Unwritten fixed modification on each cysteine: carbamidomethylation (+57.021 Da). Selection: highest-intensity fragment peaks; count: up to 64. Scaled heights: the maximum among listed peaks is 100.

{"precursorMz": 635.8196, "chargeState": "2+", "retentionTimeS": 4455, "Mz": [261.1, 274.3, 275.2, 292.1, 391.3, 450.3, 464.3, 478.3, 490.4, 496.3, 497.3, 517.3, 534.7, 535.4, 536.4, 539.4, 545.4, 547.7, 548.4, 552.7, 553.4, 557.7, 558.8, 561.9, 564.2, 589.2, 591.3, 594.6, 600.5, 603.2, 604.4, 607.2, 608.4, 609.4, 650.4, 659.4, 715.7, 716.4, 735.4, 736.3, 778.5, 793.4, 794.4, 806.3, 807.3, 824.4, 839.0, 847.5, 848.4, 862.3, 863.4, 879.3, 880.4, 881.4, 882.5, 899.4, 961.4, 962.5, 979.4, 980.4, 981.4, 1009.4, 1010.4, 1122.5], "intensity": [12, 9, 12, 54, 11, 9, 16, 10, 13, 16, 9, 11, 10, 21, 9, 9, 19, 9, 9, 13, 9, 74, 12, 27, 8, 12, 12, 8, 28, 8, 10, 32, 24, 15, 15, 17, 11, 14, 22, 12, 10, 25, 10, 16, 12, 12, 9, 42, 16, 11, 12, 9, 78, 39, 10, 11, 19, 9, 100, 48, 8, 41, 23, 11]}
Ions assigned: {"y2 +HK(+8.01)": 292.1, "y5 +SLD": 607.2, "y6 +W": 793.4, "y7 +S": 880.4, "y8^2 +V": 490.4, "b4": 478.3, "y7-H2O": 862.3, "b8-H2O": 961.4, "y8 or b8": 979.4, "y6 isotope": 794.4, "y7 isotope": 881.4, "b8-H2O isotope": 962.5}
Candidate: YQVSWSLDHK(+8.01) - firm
Modified residues: a heavy SILAC label on K10; Formula: C52[13C]6H83N13[15N]2O17; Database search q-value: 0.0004; Protein match: Translocon-associated protein subunit delta (SSR4, P51571); Position in protein: 86-95; Observed mass: 1269.625 Da; Residues the ladder does not order: Y1-Q2, S6-D8, H9-K10

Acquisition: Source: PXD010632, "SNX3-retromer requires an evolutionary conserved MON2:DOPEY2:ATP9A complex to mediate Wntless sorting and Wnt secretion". The origin of the sample is Homo sapiens. The proteins had been digested by trypsin. The mass spectrometer used was LTQ Orbitrap Velos, with CID as the fragmentation method. Low-resolution MS/MS; allow 0.5 m/z on fragment masses.